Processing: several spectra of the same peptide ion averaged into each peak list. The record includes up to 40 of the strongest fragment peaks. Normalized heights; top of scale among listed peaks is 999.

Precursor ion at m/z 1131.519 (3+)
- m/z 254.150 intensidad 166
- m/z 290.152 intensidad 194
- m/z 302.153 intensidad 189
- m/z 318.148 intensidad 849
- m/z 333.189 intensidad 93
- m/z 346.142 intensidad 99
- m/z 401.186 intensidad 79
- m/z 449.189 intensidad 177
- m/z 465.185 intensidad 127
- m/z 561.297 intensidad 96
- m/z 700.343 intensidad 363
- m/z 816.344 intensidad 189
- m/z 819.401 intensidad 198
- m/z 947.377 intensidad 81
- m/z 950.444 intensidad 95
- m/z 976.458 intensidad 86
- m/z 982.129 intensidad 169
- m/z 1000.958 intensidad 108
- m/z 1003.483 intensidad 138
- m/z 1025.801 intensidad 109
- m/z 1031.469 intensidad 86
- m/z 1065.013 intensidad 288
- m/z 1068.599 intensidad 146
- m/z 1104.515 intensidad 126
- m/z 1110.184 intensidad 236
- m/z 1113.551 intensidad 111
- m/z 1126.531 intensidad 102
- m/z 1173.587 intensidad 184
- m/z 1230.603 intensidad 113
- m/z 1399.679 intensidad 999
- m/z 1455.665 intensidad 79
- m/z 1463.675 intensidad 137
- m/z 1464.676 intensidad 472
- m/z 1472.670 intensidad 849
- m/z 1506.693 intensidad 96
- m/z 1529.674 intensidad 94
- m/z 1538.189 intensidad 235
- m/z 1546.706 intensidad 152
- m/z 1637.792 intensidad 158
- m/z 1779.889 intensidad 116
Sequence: M[Oxidation]AVMPEEELW[Dioxidation]KTFDTHPEGLNQAEVESAR (prob. 80%); MAVM[Oxidation]PEEELW[Dioxidation]KTFDTHPEGLNQAEVESAR (prob. 10%)
Source protein: Magnesium-transporting ATPase, P-type 1 (mgtA, P0ABB8)
Location: 45-73
Protein's organism: Escherichia coli
Peak annotations for the leading candidate:
254.150: b3-CH4SO
290.152: a3
302.153: internal-AVM
318.148: b3
333.189: y3
449.189: b4
561.297: y5
700.343: y13²⁺
816.344: internal-PEEELW[Dioxidation]
819.401: y15²⁺
950.444: y17²⁺
1000.958: y18²⁺
1003.483: y9
1025.801: y26³⁺
1065.013: y19²⁺
1110.184: precursor-CH4SO³⁺
1173.587: y11
1230.603: y21²⁺
1399.679: y13
1463.675: y25-H2O²⁺
1472.670: y25²⁺
1529.674: y26-NH3²⁺
1538.189: y26²⁺
1637.792: y15

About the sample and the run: Sample source (organism): Escherichia coli. Fragmentation was done with HCD.